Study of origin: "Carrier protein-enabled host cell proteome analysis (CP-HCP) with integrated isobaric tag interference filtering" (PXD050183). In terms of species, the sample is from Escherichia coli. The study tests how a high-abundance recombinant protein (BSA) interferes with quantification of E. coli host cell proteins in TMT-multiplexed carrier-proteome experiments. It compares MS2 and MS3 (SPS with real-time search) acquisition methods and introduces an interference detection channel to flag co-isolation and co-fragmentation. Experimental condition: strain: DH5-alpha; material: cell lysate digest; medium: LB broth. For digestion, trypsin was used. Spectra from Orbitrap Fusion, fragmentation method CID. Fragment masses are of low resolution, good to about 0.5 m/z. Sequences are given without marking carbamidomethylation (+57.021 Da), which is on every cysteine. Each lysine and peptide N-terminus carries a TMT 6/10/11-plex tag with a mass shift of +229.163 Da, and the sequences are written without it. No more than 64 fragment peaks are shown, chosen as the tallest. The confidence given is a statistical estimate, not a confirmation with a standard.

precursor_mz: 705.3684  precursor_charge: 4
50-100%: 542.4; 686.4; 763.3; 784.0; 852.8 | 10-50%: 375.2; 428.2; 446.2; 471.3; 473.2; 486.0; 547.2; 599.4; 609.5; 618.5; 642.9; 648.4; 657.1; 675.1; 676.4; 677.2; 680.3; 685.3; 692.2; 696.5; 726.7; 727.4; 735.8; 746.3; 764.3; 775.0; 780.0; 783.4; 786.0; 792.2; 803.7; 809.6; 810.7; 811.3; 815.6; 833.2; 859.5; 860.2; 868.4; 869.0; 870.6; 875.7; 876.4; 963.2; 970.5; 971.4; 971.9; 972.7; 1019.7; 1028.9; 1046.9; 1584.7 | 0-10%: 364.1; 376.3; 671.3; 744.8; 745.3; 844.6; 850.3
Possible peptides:
1. IQQQQDIDNGTLPDFISETASIR - 99%
Modifications: only the fixed ones
Precursor error: +3.5 ppm
Intensity explained: 45%
Backbone bonds with an ion: 14 of 22
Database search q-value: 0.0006
Organism: Escherichia coli
Observed mass: 2817.444 Da
Assignments: y3 at 375.2, y4 at 446.2, y5 at 547.2, y6 at 676.4, y7 at 763.3, y8 at 876.4, y11++ at 618.5, y12++ at 675.1, y15++ at 811.3, y16++ at 868.4, y19++ at 1046.9, b2 at 471.3, b3 at 599.4, b4 at 727.4, b6 at 970.5, b6++ at 486.0, b7++ at 542.4, b11++ at 735.8, b12++ at 792.2, b15++ at 971.9, y14-H2O++ at 744.8, b12-H2O++ at 783.4, b16-H2O++ at 1019.7, y4-H2O or b5++ at 428.2, y16-H2O++ or y8-NH3 at 859.5, y6 M+1 at 677.2, y7 M+1 at 764.3, b6 M+1 at 971.4